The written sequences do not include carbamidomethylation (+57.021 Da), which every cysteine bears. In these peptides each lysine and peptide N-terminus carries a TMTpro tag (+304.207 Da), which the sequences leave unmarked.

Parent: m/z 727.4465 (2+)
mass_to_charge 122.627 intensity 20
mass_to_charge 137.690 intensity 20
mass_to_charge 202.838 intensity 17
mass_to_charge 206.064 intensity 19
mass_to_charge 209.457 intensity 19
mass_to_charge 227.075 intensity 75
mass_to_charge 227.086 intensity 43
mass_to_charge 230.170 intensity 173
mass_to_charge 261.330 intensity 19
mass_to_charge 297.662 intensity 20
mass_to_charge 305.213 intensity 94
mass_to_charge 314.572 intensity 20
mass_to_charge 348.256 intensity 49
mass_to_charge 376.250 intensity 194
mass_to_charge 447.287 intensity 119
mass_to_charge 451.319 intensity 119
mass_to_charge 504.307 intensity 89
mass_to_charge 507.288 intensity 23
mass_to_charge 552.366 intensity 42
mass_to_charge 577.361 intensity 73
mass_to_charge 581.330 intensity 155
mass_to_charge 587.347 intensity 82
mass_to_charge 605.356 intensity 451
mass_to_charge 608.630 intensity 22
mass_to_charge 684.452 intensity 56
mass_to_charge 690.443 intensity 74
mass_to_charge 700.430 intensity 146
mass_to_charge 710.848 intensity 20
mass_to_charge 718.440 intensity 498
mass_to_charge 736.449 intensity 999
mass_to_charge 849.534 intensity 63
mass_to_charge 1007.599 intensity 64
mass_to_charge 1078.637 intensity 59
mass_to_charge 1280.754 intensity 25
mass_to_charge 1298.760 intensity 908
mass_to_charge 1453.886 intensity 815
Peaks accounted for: {"cleaved tag": 305.213, "a1": 348.256, "b1": 376.250, "b2": 447.287, "y1": 451.319, "b3": 504.307, "y2": 552.366, "a4": 577.361, "b4-H2O": 587.347, "b4": 605.356, "a5": 690.443, "b5-H2O": 700.430, "b5": 718.440, "y4": 736.449, "y5": 849.534, "y7": 1007.599, "y8": 1078.637, "parent": 1453.886}
Peptide: AAGTIPSTK
Chance of being right: 0.99
PTMs: only the fixed ones
Chemical formula: C52[13C]14H114N12[15N]4O19
Cleavages seen: 7 of 8
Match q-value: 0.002
Residues the ladder does not order: P6-S7

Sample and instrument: Digestion was done with trypsin. Measured on Orbitrap Exploris 480. The peak lists were processed by MaxQuant, which moves fragments of known charge to their 1+ m/z.